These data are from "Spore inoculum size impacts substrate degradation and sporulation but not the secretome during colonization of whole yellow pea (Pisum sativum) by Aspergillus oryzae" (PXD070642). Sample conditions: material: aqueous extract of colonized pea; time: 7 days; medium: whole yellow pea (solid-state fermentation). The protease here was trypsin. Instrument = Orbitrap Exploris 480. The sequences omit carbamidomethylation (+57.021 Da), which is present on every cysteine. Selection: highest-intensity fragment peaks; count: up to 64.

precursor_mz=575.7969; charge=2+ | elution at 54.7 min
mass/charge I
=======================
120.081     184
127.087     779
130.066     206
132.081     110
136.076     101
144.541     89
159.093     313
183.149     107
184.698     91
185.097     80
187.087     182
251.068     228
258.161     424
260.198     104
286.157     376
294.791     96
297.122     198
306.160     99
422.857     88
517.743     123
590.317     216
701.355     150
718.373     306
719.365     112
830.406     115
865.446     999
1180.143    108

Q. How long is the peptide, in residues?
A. It has 9 residues.

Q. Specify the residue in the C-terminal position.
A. Lysine, K.

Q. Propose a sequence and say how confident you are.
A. VWFQTDNLK
P(correct): 99%

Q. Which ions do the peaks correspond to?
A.
120.081 → immonium F
159.093 → immonium W
258.161 → a2
260.198 → y2
286.157 → b2
590.317 → y5
701.355 → y6-NH3
718.373 → y6
865.446 → y7

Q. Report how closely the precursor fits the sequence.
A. The expected m/z is 575.7982, making the error -2.3 ppm.

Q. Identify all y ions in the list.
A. y2, y5, y6 and y7.

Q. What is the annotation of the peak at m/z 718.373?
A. The m/z 718.373 peak is y6, meaning the last 6 residues (QTDNLK), charge 1+.